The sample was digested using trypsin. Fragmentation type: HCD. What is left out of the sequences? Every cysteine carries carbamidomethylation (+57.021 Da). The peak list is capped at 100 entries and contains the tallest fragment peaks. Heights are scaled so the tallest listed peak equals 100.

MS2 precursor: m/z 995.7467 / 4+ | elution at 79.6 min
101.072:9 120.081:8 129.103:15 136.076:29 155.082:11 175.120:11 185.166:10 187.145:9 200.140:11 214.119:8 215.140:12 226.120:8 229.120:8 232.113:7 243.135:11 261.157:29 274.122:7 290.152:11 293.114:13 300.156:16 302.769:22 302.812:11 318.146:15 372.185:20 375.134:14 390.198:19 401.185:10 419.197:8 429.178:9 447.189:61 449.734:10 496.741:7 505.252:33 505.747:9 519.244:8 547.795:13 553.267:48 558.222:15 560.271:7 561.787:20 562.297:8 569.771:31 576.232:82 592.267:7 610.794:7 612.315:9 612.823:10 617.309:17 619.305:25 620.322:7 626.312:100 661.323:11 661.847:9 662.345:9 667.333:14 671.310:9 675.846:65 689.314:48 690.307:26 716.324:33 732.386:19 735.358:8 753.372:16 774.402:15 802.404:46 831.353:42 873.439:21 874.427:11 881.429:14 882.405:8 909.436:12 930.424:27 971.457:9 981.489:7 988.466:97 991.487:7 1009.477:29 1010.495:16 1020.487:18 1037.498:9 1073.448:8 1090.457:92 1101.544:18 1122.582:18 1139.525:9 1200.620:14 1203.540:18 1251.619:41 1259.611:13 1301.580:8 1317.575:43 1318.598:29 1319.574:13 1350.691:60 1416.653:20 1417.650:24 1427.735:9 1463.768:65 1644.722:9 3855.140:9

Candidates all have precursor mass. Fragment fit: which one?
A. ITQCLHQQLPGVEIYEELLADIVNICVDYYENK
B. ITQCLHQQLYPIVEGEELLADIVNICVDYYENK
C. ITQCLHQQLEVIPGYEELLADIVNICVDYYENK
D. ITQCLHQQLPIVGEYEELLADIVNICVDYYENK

Option C, ITQCLHQQLEVIPGYEELLADIVNICVDYYENK. How many b and y ions does each candidate match? 17 for A, 17 for B, 23 for C and 17 for D.

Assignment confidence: high, 99%
Annotated peaks: imm. Q 101.072, y1-H2O 129.103, imm. Y 136.076, int(PG) 155.082, a2 187.145, int(VN) 214.119, b2 215.140, int(EV) 229.120, int(LE) 243.135, y2 261.157, int(CL) 274.122, int(YE) 293.114, int(LAD) 300.156, int(PGY) 318.146, y3-H2O 372.185, int(CVD) 375.134, y3 390.198, int(PGYE) 447.189, b8-NH3^2 496.741, b8^2 505.252, y4 553.267, b9^2 561.787, int(PGYEE) 576.232, b10-H2O^2 617.309, b10^2 626.312, b11-NH3^2 667.333, b11^2 675.846, int(PGYEEL) 689.314, y5 716.324, b12^2 732.386, b6-H2O 735.358, b6 753.372, y6 831.353, b7 881.429, y7 930.424, a8 981.489, prec-NH3^4 991.487, b8 1009.477, y8 1090.457, b9 1122.582, y9 1203.540, b10 1251.619, y10 1317.575, b11 1350.691, y11 1416.653, y11 13C 1417.650, b12 1463.768